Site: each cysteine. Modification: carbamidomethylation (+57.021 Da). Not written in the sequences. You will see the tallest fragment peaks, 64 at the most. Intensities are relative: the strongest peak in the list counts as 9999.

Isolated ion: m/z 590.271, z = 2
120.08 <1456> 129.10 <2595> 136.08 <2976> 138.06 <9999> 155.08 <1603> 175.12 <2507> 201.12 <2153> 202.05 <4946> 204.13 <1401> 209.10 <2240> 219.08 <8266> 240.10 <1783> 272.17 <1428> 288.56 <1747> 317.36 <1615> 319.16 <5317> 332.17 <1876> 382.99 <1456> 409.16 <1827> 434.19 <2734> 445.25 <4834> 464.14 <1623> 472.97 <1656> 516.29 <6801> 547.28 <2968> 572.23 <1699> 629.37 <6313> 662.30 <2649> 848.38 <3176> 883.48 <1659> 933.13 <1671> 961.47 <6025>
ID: AM(+15.99)LWDLN(+0.98)DGK (0.99)
Organism: Spodoptera frugiperda
Peak assignments: y1-H2O 129.10, b2-CH4SO 155.08, y2 204.13, b2 219.08, y3 319.16, b3 332.17, y4 434.19, y5 547.28, y6 662.30, y7 848.38, y8 961.47

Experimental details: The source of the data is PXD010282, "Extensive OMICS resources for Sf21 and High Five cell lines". Species in the dataset: Spodoptera frugiperda and Trichoplusia ni. Sample conditions: strain: High Five; material: cells; extract: tryptic peptides, high pH reversed-phase prefractionated; method: MaxQuant Andromeda peak list, HCD FTMS. Protease used: trypsin. Fragment m/z values are singly charged equivalents where a charge could be assigned, and as recorded otherwise.